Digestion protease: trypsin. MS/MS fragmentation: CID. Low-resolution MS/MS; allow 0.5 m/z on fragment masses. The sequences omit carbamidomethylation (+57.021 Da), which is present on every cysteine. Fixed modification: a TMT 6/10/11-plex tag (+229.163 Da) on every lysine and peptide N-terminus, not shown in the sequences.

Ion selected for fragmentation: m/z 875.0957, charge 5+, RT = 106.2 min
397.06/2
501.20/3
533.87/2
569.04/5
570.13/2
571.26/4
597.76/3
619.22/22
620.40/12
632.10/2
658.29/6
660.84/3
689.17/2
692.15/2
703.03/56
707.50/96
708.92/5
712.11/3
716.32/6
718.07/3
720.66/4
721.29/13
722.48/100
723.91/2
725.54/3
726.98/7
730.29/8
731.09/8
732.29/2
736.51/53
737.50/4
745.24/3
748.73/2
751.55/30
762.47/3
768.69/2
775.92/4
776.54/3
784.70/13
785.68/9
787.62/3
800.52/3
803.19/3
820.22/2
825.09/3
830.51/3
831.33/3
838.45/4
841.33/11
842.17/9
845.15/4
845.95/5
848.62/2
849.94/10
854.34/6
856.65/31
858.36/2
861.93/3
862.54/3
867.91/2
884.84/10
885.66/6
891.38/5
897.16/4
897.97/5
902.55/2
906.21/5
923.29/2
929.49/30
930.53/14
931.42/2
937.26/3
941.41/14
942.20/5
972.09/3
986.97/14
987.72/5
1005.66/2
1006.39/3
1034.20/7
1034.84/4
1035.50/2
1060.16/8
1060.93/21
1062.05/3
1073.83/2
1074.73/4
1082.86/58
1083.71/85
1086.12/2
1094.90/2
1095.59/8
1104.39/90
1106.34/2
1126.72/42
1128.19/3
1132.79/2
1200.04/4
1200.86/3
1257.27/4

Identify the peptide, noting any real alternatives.
1) LGAQLPNDRPLPPLFNFSPGELSIQPSLNAILIPPHLR, probability 0.99

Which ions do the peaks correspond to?
y5 = 619.22; b11 2+ = 703.03; y13 2+ = 721.29; y20 3+ = 722.48; b12 2+ or y21 3+ = 751.55; b14 2+ = 856.65; b16 2+ = 986.97; y29 3+ = 1060.16; b17 2+ = 1060.93; y20 2+ = 1082.86; b18 2+ = 1104.39; y21 2+ = 1126.72